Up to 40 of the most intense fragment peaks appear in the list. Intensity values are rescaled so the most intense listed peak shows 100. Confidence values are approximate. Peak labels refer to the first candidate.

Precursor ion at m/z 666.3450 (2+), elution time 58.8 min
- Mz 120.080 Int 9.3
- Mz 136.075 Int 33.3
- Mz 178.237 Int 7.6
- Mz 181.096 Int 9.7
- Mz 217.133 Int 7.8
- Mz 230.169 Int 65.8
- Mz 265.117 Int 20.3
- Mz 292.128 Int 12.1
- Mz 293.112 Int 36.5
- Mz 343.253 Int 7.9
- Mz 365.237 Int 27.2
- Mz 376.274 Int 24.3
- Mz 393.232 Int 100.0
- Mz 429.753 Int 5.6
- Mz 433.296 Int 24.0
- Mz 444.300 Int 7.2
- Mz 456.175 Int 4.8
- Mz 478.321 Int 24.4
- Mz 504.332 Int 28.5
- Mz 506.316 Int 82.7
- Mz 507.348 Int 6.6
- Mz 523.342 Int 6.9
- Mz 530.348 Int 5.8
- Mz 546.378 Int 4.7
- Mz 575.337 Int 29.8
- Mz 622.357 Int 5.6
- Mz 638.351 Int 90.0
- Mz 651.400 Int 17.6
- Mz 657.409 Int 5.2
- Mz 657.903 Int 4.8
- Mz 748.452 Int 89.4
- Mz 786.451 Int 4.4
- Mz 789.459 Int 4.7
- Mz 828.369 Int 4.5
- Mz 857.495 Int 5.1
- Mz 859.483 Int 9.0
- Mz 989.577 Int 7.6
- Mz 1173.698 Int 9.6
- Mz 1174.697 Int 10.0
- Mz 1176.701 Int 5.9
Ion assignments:
| m/z | ion |
|---|---|
| 376.274 | y1 |
| 433.296 | y2 |
| 504.332 | y3 |
| 651.400 | y4 |
| 748.452 | y5 |
| 293.112 | b2 |
| 456.175 | b3 |
| 859.483 | y6-NH3 |
| 265.117 | a2 |
| 120.080 | Imm-F |
| 136.075 | Imm-Y |
| 230.169 | intact tag |
Assignment: YEYQPFAGK[+229.1629], 99%
Mods: a TMT 6/10/11-plex tag on K9; Intensity explained: 42%; Backbone bonds with an ion: 7 of 8; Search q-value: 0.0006; Source protein: WD repeat domain 1 (WDR1, A0ABI7ZXA9); Position in protein: 96-104; Organism: Felis catus; Observed mass: 1330.675 Da; Stretches of unproven order: Y1-E2

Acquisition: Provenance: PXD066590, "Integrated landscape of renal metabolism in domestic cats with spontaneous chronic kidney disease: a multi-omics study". The specimen is from Felis catus. Sample details: material: kidney cortex. Cleavage enzyme: trypsin. MS/MS acquired on Orbitrap Fusion Lumos.